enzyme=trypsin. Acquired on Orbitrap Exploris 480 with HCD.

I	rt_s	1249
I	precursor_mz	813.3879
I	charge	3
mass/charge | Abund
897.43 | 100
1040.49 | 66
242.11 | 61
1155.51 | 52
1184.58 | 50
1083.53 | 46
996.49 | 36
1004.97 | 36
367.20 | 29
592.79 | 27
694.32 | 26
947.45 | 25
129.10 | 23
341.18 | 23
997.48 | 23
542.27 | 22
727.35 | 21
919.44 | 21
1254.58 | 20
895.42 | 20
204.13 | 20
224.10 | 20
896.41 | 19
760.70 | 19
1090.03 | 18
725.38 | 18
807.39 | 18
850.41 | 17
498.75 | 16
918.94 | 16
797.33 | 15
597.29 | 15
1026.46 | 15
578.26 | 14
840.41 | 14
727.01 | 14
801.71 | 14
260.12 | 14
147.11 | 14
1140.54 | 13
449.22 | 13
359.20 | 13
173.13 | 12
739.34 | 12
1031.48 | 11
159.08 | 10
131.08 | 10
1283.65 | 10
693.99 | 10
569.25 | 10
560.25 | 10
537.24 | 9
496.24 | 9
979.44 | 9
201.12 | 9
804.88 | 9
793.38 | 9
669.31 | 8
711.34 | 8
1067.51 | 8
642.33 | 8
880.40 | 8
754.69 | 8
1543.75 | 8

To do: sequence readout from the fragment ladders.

For the precursor at m/z 813.3879 in charge state 3+, the neutral mass is 2437.142 Da.

y-ion series, C-terminus onward, starting at 19.018 (water plus a proton):
y1 147.11: +128.09 = K
y2 204.13: +57.02 = G
y3 367.20: +163.07 = Y
y4 496.24: +129.04 = E
y5 597.29: +101.05 = T
y6 725.38: +128.09 = K
y7 840.41: +115.03 = D
y8 897.43: +57.02 = G
y9 996.49: +99.06 = V
y10 1083.53: +87.04 = S
y11 1184.58: +101.05 = T
y12 1283.65: +99.07 = V
The whole peptide (MH+) lies 1154.50 above the last y ion, matching an open gap

b series, read from the N-terminus, starting from a proton (1.007):
b2 159.08: +158.07 = a gap that fits A + S, or G + T (order open)
b3 260.12: +101.04 = T
b4 359.20: +99.08 = V
b 739.34: +380.14 = an open gap
b 895.42: +156.08 = a gap that fits G + V (order open)
b 1026.46: +131.04 = M
b 1155.51: +129.05 = E
b 1254.58: +99.07 = V

Reading, N- to C-terminus: (158.07 Da)TV(380.14 Da)(156.08 Da)MEVTSVGDKTEYGK (unresolved stretches are given as masses).

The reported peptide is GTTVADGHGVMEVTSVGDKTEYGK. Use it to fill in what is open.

GT weighs 158.069, for the gap of 158.07.
ADGH weighs 380.144, for the gap of 380.14.
GV weighs 156.090, for the gap of 156.08.
Its calculated mass is 2437.143 Da, and the precursor gives 2437.142.

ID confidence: 0.99
Fragment ions: 147.11 (y1), 204.13 (y2), 367.20 (y3), 496.24 (y4), 597.29 (y5), 725.38 (y6), 840.41 (y7), 897.43 (y8), 449.22 (y8^2+), 996.49 (y9), 498.75 (y9^2+), 1083.53 (y10), 542.27 (y10^2+), 1184.58 (y11), 592.79 (y11^2+), 1283.65 (y12), 642.33 (y12^2+), 850.41 (y16^2+), 918.94 (y17^2+), 947.45 (y18^2+), 1004.97 (y19^2+), 1040.49 (y20^2+), 1090.03 (y21^2+), 727.01 (y21^3+), 1140.54 (y22^2+), 760.70 (y22^3+), 159.08 (b2), 260.12 (b3), 359.20 (b4), 739.34 (b8), 895.42 (b10), 1026.46 (b11), 1155.51 (b12), 578.26 (b12^2+), 1254.58 (b13), 129.10 (y1-H2O), 880.40 (y8-NH3), 1031.48 (y20-H2O^2+), 242.11 (b3-H2O), 341.18 (b4-H2O), 569.25 (b12-H2O^2+), 669.31 (b14-H2O^2+), 131.08 (a2), 711.34 (a8), 807.39 (p-H2O^3+), 173.13 (TV-CO internal), 201.12 (TV internal), 727.35 (y21^3+ 13C), 919.44 (y17^2+ 13C)